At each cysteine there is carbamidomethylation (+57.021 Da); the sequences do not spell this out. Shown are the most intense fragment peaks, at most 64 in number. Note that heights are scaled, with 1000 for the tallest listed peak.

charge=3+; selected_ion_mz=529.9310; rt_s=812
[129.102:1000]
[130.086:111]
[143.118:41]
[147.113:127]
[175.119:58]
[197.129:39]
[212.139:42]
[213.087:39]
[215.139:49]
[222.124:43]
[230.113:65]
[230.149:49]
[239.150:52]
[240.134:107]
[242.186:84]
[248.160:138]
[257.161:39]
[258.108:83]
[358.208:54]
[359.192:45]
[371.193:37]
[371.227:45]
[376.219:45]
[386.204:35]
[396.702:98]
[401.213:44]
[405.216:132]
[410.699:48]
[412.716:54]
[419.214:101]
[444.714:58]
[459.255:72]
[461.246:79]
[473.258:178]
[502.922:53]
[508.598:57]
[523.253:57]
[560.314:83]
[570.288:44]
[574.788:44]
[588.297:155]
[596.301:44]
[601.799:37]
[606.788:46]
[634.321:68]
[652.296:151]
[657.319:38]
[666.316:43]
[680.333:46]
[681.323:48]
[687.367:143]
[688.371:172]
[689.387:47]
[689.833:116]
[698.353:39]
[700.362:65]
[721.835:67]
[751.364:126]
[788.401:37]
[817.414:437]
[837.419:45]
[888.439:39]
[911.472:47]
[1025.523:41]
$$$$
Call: KQEINSHVEM[Oxidation]QTK [very strong, 99%]
PTMs: oxidation on M10 | Elemental formula: C65H110N20O24S | Calculated monoisotopic mass: 1586.7723 Da | From protein: Thyroxine-binding globulin (SERPINA7, P05543) | Location: 170-182 | Measured neutral mass: 1586.771 Da | Stretches of unproven order: K1-Q2, I4-S6
Matched peaks: 147.113 is y1 | 248.160 is y2 | 376.219 is y3 | 523.253 is y4 | 652.296 is y5 | 751.364 is y6 | 444.714 is y7^2+ | 601.799 is y10^2+ | 666.316 is y11^2+ | 257.161 is b2 | 386.204 is b3 | 700.362 is b6 | 837.419 is b7 | 419.214 is b7^2+ | 606.788 is b10^2+ | 129.102 is y1-H2O | 130.086 is y1-NH3 | 230.149 is y2-H2O | 359.192 is y3-NH3 | 459.255 is y4-CH4SO | 588.297 is y5-CH4SO | 687.367 is y6-CH4SO | 412.716 is y7-CH4SO^2+ | 634.321 is y11-CH4SO^2+ | 721.835 is y12-NH3^2+ | 239.150 is b2-H2O | 240.134 is b2-NH3 | 596.301 is b5-NH3 | 410.699 is b7-NH3^2+ | 358.208 is a3 | 508.598 is parent-CH4SO^3+ | 371.193 is int QEI

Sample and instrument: Organism of origin: Homo sapiens. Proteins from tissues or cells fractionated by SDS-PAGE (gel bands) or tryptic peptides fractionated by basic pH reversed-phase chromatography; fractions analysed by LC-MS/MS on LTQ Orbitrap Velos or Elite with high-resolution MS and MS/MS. Conditions of this sample: clinical group: histologically normal; time: fetal; material: gut; extract: basic reversed-phase peptide fractionation; method: basic reversed-phase fractionation, LTQ Orbitrap Elite; fraction: 23. Dissociation method: HCD.